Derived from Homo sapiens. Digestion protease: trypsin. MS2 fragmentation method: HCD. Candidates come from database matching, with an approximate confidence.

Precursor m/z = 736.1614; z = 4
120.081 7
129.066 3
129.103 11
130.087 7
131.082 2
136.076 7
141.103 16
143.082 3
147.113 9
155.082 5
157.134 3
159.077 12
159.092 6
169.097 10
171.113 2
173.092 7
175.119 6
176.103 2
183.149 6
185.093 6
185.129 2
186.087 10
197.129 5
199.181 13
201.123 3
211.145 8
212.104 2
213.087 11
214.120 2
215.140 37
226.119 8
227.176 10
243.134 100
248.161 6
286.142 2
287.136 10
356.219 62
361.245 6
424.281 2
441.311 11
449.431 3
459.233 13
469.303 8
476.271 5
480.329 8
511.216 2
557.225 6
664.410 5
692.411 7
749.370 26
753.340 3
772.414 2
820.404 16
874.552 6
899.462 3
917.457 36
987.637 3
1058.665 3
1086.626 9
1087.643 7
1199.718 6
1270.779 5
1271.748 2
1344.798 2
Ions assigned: 243.134 is b(2), 356.219 is b(3), 215.140 is a(2), 917.457 is y(9), 749.370 is y(7), 141.103 is PA-CO internal, 820.404 is y(8), 199.181 is LL-CO internal, 459.233 is y(9)++, 159.077 is TG internal, 213.087 is PD internal, 441.311 is a(4), 129.103 is y(1)-H2O, 169.097 is PA internal, 227.176 is LL internal, 287.136 is TGQ internal, 186.087 is GQ internal, 147.113 is y(1), 480.329 is PLLR internal, 226.119 is QP internal, 211.145 is LP internal, 469.303 is b(4), 692.411 is PDPLLR internal, 130.087 is y(1)-NH3, 173.092 is AT internal, 248.161 is y(2), 361.245 is y(3), 557.225 is PAGSED internal, 185.093 is PS internal, 183.149 is LP-CO internal, 476.271 is y(4), 155.082 is AT-H2O internal, 157.134 is LA-CO internal, 129.066 is AG internal, 131.082 is TG-CO internal, 1344.798 is b(12), 185.129 is LA internal
Candidate: LELLPDPLLRPSPLLATGQPAGSEDLTK - 0.90
Mods: none | Molecular formula: C132H221N33O42 | Calculated monoisotopic mass: 2940.6172 Da | Error: -0.2 ppm | Matched intensity: 83% | Bonds covered: 11 of 27 | Observed mass: 2940.616 Da | Stretches of unproven order: L1-E2, P5-S12, P13-Q19, G22-E24